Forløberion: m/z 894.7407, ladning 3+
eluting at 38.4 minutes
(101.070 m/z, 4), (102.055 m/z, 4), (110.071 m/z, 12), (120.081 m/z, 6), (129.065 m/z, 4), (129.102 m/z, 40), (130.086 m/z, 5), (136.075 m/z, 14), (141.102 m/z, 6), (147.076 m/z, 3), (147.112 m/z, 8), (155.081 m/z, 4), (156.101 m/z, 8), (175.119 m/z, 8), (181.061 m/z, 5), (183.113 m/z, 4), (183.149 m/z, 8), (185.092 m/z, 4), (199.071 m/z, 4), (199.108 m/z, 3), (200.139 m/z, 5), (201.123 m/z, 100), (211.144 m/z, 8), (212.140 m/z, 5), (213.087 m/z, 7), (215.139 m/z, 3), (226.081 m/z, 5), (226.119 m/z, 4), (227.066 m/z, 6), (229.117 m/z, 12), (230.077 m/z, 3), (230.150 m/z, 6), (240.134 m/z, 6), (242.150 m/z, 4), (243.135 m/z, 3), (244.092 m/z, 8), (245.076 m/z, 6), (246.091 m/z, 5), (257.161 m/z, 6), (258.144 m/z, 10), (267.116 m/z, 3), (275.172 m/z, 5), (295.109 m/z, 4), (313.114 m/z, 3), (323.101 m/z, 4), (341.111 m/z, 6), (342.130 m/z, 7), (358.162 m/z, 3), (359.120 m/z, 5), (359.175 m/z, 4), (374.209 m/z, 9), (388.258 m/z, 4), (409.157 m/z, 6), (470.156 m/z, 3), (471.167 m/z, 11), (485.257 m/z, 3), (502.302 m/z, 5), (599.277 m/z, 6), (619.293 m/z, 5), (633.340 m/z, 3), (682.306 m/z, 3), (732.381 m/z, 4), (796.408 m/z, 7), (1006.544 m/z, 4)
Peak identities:
147.112 y1
275.172 y2
388.258 y3
502.302 y4
633.340 y5
796.408 y6
1006.544 y8
229.117 b2
358.162 b3
129.102 y1-H2O
130.086 y1-NH3
257.161 y2-H2O
258.144 y2-NH3
201.123 a2
341.111 internal-EDN-H2O
342.130 internal-PDE
359.120 internal-EDN
359.175 internal-MNL
374.209 internal-PLY
409.157 internal-YMN
619.293 internal-PLYMN
732.381 internal-PLYMNL
101.070 Imm-Q
102.055 Imm-E
136.075 Imm-Y
Likeliest peptide: DIEDNESSSTKPDEEPLYMNLQK (confidence 0.90)
Modifications: none | Formula: C112H176N28O46S | Monoisotopic mass: 2681.2014 Da | Precursor error: -0.4 ppm | Matched intensity: 58% | Precursor neutral mass: 2681.200 Da

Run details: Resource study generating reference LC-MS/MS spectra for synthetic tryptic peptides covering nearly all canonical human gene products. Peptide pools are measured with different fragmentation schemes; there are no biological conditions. The sample: run type: standard. How were the ions fragmented? By HCD. Source: synthetic peptides.